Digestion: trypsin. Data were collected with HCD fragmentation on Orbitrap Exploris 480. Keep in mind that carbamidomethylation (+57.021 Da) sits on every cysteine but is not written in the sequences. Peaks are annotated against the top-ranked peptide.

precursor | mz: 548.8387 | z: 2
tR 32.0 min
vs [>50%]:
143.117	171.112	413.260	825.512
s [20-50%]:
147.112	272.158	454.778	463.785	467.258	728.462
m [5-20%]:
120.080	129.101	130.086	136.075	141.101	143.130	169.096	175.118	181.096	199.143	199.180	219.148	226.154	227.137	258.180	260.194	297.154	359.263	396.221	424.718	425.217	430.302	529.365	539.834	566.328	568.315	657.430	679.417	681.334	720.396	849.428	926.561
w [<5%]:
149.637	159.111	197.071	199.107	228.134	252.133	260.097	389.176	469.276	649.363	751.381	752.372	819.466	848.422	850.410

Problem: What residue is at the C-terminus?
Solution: Lysine, symbol K.

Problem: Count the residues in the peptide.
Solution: The peptide is 11 residues long.

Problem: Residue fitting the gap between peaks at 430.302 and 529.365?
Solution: The gap comes to 99.063. The residue that fits is valine (V), residue mass 99.068.

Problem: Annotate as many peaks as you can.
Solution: y8 = 825.512, y8²⁺ = 413.260, b2 = 171.112, a2 = 143.117, y7 = 728.462, y9-H2O²⁺ = 454.778, y9²⁺ = 463.785, b3 = 272.158, y1 = 147.112, internal PAQVA = 467.258, internal PAQ = 297.154, y6 = 657.430, internal PA = 169.096, y1-H2O = 129.101, internal PAQVAV = 566.328, y2 = 260.194, internal PA-CO = 141.101, y9 = 926.561, y1-NH3 = 130.086, y5 = 529.365, prec-H2O²⁺ = 539.834, internal PAQV = 396.221, y4 = 430.302, y3 = 359.263, b8-H2O = 720.396, internal TP-H2O = 181.096, b9-H2O = 819.466, b7-H2O = 649.363, internal TP = 199.107, internal QV = 228.134

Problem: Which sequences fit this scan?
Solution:
- GLTPAQVAVLK (99%)

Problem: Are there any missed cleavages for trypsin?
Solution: Zero missed sites.

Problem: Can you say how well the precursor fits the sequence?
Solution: The calculated m/z equals 548.8399; accordingly, the error equals -2.1 ppm.

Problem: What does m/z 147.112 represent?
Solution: Ion y1 is the peak at m/z 147.112: the last residue (K), charge 1+.

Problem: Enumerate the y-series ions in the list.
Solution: y1, y2, y3, y4, y5, y6, y7, y8 and y9.